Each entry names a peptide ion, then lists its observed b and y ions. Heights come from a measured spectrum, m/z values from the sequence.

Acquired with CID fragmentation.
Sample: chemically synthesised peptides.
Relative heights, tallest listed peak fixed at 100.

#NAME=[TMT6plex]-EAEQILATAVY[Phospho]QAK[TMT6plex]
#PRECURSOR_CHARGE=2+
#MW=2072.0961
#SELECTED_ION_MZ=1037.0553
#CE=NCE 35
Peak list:
359.213=4 b1
376.276=24 y1
430.250=6 b2
447.313=4 y2
545.281=1 y7^2
559.292=9 b3
575.371=4 y3
687.351=21 b4
693.883=2 y10^2
757.913=3 y11^2
800.435=26 b5
818.401=14 y4
822.434=1 y12^2
857.953=2 y13^2
913.519=27 b6
917.469=13 y5
984.556=30 b7
988.507=100 y6
1085.604=14 b8
1089.554=24 y7
1156.641=3 b9
1160.591=18 y8
1255.710=9 b10
1273.675=17 y9
1386.760=7 y10
1498.739=4 b11
1626.798=2 b12
1643.861=2 y12
1697.835=6 b13
1714.898=4 y13
END

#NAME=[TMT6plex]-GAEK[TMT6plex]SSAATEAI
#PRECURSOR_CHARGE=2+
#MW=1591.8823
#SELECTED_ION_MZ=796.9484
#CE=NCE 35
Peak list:
358.229=1 b2
487.271=4 b3
509.800=6 b6^2
545.319=16 b7^2
580.837=25 b8^2
631.361=14 b9^2
653.856=2 y11^2
695.883=100 b10^2
731.401=97 b11^2
749.368=11 y8
844.529=2 b4
931.561=2 b5
1018.593=2 b6
1089.630=3 b7
1106.625=4 y9
1160.668=3 b8
1235.668=1 y10
1306.705=1 y11
END

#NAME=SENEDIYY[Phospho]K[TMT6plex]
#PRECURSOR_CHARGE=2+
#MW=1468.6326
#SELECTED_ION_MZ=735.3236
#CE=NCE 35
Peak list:
331.125=2 b3
376.276=16 y1
460.167=6 b4
570.265=2 y6^2
575.194=17 b5
619.305=46 y2
627.286=22 y7^2
688.278=28 b6
691.808=5 y8^2
782.369=100 y3
851.342=11 b7
895.453=23 y4
1010.480=17 y5
1094.371=6 b8
1139.522=2 y6
1253.565=1 y7
END

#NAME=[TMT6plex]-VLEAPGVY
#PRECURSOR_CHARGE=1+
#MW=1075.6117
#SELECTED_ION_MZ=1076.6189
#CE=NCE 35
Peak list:
329.239=15 b1
435.224=4 y4
442.323=23 b2
506.261=2 y5
571.365=85 b3
642.402=100 b4
739.455=3 b5
796.477=11 b6
895.545=29 b7
END

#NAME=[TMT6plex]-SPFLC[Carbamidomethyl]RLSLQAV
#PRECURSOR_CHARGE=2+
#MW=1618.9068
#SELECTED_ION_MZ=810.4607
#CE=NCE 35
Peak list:
317.182=37 y3
414.255=2 b2
430.266=2 y4
495.773=8 b6^2
530.303=3 y9^2
552.315=2 b7^2
561.323=11 b3
595.831=14 b8^2
603.837=2 y10^2
630.382=2 y6
652.363=20 y11^2
674.407=21 b4
716.403=93 b10^2
751.921=92 b11^2
786.483=12 y7
834.438=7 b5
946.514=11 y8
990.539=5 b6
1059.598=8 y9
1103.623=2 b7
1190.655=5 b8
1206.666=6 y10
1303.719=100 y11
1431.798=3 b10
END

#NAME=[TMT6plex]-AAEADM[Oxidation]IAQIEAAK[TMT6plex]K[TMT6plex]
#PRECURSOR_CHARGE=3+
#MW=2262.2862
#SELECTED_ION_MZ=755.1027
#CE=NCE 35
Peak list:
376.276=33 y1
438.308=67 y4^2
501.287=33 b3
559.371=33 y6^2
658.919=33 y8^2
687.351=100 b5
715.461=67 y9^2
788.978=33 y10^2
804.571=67 y3
834.386=33 b6
875.608=67 y4
944.516=67 b14^2
947.471=33 b7
1004.650=67 y5
1117.734=33 y6
END

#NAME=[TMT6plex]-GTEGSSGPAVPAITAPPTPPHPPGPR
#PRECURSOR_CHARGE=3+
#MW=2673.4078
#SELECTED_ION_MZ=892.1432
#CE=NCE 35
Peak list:
330.682=3 y6^2
379.209=1 y7^2
388.239=1 b2
426.246=2 y4
427.735=7 y8^2
478.259=7 y9^2
517.282=3 b3
523.299=15 y5
526.785=3 y10^2
574.303=3 b4
575.312=88 y11^2
610.830=2 y12^2
660.358=2 y6
661.335=4 b5
717.896=4 y14^2
748.367=3 b6
757.410=3 y7
801.941=21 y16^2
805.389=6 b7
851.475=2 y17^2
854.463=11 y8
955.511=2 y9
973.479=13 b9
1052.564=11 y10
1072.547=91 b10
1076.565=21 b21^2
1079.574=1 y23^2
1125.092=1 b22^2
1144.095=1 y24^2
1149.616=100 y11
1202.129=1 b24^2
1220.653=7 y12
1240.637=4 b12
1250.655=2 b25^2
1321.701=10 y13
1353.721=2 b13
1454.769=3 b14
1505.822=1 y15
1525.806=26 b15
1602.875=6 y16
END